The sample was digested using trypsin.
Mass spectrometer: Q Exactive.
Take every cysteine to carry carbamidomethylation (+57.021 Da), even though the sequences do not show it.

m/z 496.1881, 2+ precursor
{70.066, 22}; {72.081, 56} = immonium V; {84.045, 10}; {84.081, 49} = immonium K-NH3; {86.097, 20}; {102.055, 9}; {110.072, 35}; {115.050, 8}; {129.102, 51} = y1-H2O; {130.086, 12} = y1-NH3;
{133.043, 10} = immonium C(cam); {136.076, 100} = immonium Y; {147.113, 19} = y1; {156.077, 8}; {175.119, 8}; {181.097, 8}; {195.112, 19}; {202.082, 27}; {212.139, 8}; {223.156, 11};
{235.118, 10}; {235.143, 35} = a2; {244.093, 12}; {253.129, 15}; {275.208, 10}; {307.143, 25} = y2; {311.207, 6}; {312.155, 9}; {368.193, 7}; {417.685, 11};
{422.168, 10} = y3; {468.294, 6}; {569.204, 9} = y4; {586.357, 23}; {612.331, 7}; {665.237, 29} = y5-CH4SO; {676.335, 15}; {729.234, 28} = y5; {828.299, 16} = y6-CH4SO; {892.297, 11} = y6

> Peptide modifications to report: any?
Yes. To report: oxidation on M4.

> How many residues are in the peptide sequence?
7 residues in total.

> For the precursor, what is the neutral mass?
990.362 Da = 2 × (m/z − 1.00728).

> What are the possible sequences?
VYCM[Oxidation]DCK [0.99]

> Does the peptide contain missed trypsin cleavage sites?
No, none.

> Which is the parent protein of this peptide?
LSC2 (MEDL_37674, A0A8S3T1M2), residues 263 to 269; the same sequence is also encoded elsewhere (other genes: 1).